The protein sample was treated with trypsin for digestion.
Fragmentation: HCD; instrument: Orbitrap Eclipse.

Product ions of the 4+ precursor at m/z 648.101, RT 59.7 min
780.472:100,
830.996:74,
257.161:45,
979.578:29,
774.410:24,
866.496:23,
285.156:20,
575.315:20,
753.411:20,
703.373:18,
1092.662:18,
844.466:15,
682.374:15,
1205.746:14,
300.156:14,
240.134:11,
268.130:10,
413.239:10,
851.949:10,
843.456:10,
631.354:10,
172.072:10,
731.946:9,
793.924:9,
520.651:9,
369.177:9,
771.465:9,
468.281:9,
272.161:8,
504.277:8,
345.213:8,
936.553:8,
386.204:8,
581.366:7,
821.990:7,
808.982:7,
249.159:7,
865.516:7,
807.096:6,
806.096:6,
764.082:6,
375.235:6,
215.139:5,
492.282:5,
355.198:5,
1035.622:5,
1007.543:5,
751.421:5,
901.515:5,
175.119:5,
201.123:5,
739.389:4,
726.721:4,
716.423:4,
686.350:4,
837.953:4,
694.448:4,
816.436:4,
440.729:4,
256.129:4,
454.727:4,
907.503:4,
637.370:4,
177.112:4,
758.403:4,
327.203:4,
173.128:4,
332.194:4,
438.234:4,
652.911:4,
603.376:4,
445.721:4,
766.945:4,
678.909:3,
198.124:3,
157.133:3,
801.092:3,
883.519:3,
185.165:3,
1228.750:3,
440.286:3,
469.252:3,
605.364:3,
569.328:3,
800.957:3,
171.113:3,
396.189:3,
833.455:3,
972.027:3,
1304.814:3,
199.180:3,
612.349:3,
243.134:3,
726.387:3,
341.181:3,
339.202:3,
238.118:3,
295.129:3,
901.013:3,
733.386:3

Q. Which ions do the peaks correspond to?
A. y1 +R at 175.119, y3 +SL at 375.235, y4 +E at 504.277, y5 +A at 575.315, y6 +Q at 703.373, y7 +A at 774.410, y14^2 at 758.403, y15^2 +A at 793.924, y16^2 +V at 843.456, y17^2 +K at 907.503, y18^2 +E at 972.027, y19^2 +A at 1007.543, y20^3 +Y at 726.387, y21^3 +L at 764.082, y22^3 +E at 807.096, b1 +[Carbamidomethyl]-I at 171.113, b2 +E at 300.156, b3 +L at 413.239, b14^2 at 816.436, b15^2 +A at 851.949, y6-NH3 at 686.350, a2 at 272.161, y20^3 iso1 at 726.721

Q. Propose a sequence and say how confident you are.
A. [Carbamidomethyl]-IELYAEKVAARGLC[Carbamidomethyl]AIAQAESLR
Probability correct: 85%
Alternatives: n/a

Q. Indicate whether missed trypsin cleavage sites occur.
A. The peptide has 2, after K7 and R11.

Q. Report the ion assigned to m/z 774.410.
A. For m/z 774.410, the assignment is y7: the last 7 residues (AQAESLR), charge 1+.

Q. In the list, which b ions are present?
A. b1, b2, b3, b14 and b15.